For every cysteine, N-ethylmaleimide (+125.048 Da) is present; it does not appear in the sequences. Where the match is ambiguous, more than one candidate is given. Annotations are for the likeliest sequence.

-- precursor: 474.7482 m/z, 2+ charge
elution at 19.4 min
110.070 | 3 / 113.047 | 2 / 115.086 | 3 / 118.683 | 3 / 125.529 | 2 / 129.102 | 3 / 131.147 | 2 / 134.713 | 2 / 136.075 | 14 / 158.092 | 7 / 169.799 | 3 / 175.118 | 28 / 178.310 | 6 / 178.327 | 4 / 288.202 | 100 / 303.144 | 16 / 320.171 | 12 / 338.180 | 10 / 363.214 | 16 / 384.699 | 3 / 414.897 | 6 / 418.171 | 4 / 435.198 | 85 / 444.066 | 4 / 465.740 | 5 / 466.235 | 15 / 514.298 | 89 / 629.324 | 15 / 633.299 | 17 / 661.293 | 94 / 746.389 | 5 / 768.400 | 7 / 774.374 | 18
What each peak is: 175.118 -> y1+ +R; 288.202 -> y2+ +I; 514.298 -> y4+ +PE; 629.324 -> y5+ +D; 320.171 -> b2+ +YR; 435.198 -> b3+ +D; 661.293 -> b5+ +PE; 774.374 -> b6+ +I; 158.092 -> y1-NH3+; 768.400 -> y6-NH3+; 384.699 -> y6-NH3++; 303.144 -> b2-NH3+; 418.171 -> b3-NH3+; 633.299 -> a5+; 465.740 -> parent-H2O++; 466.235 -> parent-NH3++; 136.075 -> immonium Y
Rank 1: YRDPEIR
Posterior probability: 98%
Molecular formula: C41H65N13O13; Theoretical neutral mass: 947.4825 Da; Mass error: -0.7 ppm; Share of listed intensity explained: 88%; Cleavages seen: 4 of 6; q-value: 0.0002

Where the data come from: Species in the dataset: Yarrowia lipolytica and Rhodotorula toruloides. Sample details: strain: IFO0880; material: cells; method: label-free data-dependent acquisition, Orbitrap Fusion Lumos. Digested with trypsin. Precursors were fragmented using HCD.